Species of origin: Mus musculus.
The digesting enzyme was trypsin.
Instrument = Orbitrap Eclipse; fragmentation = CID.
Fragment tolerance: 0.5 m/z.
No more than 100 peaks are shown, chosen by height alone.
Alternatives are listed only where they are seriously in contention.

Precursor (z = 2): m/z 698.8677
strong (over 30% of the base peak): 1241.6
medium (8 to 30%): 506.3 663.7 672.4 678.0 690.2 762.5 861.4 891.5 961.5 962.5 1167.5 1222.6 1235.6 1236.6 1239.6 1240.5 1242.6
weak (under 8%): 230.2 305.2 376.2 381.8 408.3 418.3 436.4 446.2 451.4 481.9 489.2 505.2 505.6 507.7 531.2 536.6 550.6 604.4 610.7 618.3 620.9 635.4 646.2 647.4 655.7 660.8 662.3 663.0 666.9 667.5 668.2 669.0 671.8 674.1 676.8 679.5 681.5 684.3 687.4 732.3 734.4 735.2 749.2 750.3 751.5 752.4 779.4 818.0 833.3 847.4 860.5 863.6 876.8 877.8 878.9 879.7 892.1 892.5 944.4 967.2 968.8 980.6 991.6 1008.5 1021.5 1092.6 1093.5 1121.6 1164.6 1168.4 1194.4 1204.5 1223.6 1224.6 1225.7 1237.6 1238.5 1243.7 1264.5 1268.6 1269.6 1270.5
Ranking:
1. [TMTpro]-MNIVEAMER: high
Formula: C52[13C]7H102N14[15N]2O18S2
Matched intensity: 23%
Bonds covered: 7 of 8
Source protein: Peptidyl-prolyl cis-trans isomerase A (Ppia, P17742)
Observed mass: 1395.721 Da
Termini: one end was not made by the enzyme
Residues whose order the peaks leave open: A6-M7
Fragment matches: 436.4 (b1), 506.3 (y4), 618.3 (y5-17), 663.7 (b3), 690.2 (precursor-18^2+), 734.4 (y6), 762.5 (b4), 847.4 (y7), 891.5 (b5), 961.5 (y8), 1093.5 (b7), 1222.6 (b8), 1223.6 (b8 isotope)